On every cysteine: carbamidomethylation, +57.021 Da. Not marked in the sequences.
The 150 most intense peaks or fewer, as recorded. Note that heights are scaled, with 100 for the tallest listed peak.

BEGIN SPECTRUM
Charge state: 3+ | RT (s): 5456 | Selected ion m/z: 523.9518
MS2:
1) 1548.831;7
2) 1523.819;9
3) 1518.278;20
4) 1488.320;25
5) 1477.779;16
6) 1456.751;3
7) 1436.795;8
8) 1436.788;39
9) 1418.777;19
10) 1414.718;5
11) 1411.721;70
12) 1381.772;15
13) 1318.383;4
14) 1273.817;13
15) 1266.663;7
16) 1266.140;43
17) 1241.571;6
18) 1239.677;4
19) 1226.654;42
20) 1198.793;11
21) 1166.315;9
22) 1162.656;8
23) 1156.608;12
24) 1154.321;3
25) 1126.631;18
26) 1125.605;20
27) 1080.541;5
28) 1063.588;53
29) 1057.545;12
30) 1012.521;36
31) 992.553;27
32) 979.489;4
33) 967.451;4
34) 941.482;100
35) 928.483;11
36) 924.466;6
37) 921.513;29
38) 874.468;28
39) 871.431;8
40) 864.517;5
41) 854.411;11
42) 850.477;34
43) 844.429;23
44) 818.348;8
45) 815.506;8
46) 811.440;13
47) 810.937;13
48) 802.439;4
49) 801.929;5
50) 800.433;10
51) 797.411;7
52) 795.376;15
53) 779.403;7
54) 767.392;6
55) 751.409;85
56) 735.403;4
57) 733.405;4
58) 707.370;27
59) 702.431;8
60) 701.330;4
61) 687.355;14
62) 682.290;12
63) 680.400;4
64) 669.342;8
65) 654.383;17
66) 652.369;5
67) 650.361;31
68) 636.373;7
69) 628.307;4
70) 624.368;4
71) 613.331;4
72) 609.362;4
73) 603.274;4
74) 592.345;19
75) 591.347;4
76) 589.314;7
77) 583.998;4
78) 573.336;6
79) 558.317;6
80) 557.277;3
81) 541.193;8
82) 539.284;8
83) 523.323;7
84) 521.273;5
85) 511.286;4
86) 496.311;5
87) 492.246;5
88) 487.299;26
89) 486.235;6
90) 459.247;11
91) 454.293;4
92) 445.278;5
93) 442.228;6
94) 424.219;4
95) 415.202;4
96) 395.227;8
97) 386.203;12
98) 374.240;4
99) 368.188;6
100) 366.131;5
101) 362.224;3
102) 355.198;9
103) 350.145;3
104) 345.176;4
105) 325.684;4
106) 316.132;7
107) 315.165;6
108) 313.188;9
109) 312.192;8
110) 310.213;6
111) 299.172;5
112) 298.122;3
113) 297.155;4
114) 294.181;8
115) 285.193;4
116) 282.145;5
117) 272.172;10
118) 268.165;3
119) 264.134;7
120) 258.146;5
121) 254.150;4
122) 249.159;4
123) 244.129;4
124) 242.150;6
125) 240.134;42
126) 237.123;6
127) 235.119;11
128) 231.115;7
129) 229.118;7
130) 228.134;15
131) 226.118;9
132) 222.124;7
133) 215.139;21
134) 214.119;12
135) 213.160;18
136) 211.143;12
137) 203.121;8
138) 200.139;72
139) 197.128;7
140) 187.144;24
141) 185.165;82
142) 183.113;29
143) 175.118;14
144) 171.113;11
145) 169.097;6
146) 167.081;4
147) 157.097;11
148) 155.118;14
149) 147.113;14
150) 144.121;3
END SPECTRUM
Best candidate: LTAQVEQLEVFHR
Estimated confidence: 90%
Modifications: none | Calculated monoisotopic mass: 1568.8311 Da | Share of listed intensity explained: 10% | From protein: Nuclear mitotic apparatus protein 1 (Numa1, F1LW91) | Location: 1527-1539 | Taxon: Rattus norvegicus | Order not fixed by the main ion series: A3-Q4, F11-H12
Peak labels: 175.118 is y1+ +R, 459.247 is y3+ +FH, 558.317 is y4+ +V, 687.355 is y5+ +E, 800.433 is y6+ +L, 928.483 is y7+ +Q, 1057.545 is y8+ +E, 1156.608 is y9+ +V, 1456.751 is y12+ +TAQ, 215.139 is b2+ +LT, 1012.521 is b9+, 442.228 is y3-NH3+, 669.342 is y5-H2O+, 1266.663 is y10-H2O+, 197.128 is b2-H2O+, 268.165 is b3-H2O+, 187.144 is a2+
Likely co-fragmented peptide: NLADKAPSMVAAAVTYSKPR (4+, m/z 523.28): 228.134 is b2+, 272.172 is y2+, 299.172 is b3+, 487.299 is y4+, 613.331 is b6+, 650.361 is y5+, 751.409 is y6+, 797.411 is b8+, 850.477 is y7+, 921.513 is y8+, 992.553 is y9+, 1063.588 is y10+, 1162.656 is y11+, 1477.779 is y14+

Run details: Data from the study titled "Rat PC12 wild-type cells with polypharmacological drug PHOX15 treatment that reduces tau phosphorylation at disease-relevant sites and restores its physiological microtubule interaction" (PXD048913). The sample comes from Rattus norvegicus. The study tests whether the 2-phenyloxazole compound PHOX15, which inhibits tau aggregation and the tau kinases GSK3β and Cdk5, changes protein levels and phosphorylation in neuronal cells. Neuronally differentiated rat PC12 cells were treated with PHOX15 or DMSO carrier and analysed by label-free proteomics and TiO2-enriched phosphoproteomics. The proteins underwent trypsin digestion. The instrument used was Q Exactive.